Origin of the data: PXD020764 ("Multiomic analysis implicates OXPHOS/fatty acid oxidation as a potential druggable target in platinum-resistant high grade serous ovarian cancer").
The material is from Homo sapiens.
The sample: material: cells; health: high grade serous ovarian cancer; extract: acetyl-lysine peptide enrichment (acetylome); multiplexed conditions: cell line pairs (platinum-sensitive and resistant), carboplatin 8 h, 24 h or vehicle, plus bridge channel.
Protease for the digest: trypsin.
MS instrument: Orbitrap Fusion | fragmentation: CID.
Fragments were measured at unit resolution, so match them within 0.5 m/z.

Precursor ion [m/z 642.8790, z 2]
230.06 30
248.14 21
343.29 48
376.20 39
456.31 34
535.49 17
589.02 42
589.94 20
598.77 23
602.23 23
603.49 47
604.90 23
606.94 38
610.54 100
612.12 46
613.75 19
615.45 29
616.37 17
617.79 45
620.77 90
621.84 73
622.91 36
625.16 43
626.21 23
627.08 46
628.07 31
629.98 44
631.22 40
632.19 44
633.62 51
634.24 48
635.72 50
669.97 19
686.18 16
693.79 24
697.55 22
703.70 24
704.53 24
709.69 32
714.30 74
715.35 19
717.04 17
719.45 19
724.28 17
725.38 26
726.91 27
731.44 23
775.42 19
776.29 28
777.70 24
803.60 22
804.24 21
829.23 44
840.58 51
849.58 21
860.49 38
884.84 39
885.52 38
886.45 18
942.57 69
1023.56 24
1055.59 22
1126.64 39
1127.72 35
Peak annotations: y7 829.23, y8 +I 942.57, b1 +(tmt)-L 343.29, b2 +I 456.31, b3 +F 603.49, b5 +TV 803.60, b6 +G 860.49, b7 +Y 1023.56, precursor-H2O 2+ 633.62
Peptide matches:
* (tmt)-LIFTVGYSR	99%
PTMs: a TMT 6/10/11-plex tag on the N-terminus
Theoretical neutral mass: 1283.7441 Da
Matched intensity: 17%
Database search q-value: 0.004
Taxon: Homo sapiens
Precursor neutral mass: 1283.743 Da